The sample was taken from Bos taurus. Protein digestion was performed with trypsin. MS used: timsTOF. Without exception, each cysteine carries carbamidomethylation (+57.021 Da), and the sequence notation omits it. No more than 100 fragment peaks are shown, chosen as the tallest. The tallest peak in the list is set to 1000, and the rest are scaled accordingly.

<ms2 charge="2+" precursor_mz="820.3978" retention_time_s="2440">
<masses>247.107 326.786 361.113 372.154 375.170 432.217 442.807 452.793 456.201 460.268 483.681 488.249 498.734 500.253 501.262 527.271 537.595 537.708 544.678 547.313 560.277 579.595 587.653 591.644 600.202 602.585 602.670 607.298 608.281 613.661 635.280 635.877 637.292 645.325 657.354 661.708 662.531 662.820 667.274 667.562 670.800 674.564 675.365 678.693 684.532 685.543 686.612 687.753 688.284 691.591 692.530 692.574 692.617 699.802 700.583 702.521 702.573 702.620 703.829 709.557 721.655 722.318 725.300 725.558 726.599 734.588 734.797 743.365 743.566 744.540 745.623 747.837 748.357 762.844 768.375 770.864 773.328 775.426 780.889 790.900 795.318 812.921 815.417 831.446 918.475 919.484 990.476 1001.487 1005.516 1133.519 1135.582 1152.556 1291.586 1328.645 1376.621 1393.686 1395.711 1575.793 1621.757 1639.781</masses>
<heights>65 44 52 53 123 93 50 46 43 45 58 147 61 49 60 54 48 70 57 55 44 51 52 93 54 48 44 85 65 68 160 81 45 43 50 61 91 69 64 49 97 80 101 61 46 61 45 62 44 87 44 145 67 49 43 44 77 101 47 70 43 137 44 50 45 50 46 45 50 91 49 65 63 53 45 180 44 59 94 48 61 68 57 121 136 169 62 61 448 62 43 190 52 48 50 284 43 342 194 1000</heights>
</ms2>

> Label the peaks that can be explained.
b2 (247.107); b3 (375.170); b4 (488.249); b5 (635.280); y6-H2O (657.354); y6 (675.365); b6 (722.318); y14++ (770.864); y8 (831.446); y9 (918.475); y10 (1005.516); y11 (1152.556); b13-CH4SO (1328.645); y13 (1393.686); precursor (1639.781)

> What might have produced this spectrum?
VM[Oxidation]QLM[Oxidation]SSGVENALTK (very strong)

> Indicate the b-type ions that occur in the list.
b2, b3, b4, b5 and b6.